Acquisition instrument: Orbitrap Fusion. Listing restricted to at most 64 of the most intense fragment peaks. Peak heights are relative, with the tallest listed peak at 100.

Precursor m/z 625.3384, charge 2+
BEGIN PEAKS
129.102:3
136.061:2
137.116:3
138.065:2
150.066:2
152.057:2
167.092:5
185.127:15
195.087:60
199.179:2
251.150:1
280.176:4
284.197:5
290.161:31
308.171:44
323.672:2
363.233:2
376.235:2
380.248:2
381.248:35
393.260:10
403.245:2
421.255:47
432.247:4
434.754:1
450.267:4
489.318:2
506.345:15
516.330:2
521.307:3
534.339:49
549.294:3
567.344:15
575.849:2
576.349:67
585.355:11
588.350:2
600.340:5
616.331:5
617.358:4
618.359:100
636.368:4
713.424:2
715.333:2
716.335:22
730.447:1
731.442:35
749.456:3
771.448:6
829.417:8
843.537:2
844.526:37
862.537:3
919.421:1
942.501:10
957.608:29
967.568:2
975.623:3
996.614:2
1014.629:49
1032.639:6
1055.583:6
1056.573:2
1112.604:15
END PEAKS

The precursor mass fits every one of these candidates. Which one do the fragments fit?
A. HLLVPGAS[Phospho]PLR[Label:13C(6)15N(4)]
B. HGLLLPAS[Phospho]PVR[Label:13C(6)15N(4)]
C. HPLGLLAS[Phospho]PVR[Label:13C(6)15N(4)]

Answer: B
Matched b and y fragment ions: 4 for A, 12 for B and 4 for C.

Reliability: confident, 99%
Peak identities: 167.09: a(2); 185.13: y(1); 195.09: b(2); 280.18: a(3); 284.20: y(2); 290.16: b(3)-18; 308.17: b(3); 363.23: y(3)-18; 381.25: y(3); 393.26: a(4); 403.25: b(4)-18; 421.26: b(4); 434.75: b(9)-98(2+); 450.27: y(4)-98; 506.35: a(5); 516.33: b(5)-18; 521.31: y(5)-98; 534.34: b(5); 576.35: p-98(2+); 616.33: p-18(2+); 618.36: y(6)-98; 716.34: y(6); 731.44: y(7)-98; 771.45: b(8)-98; 829.42: y(7); 844.53: y(8)-98; 942.50: y(8); 957.61: y(9)-98; 967.57: b(10)-98; 1014.63: y(10)-98; 1055.58: y(9); 1056.57: y(9) iso1; 1112.60: y(10)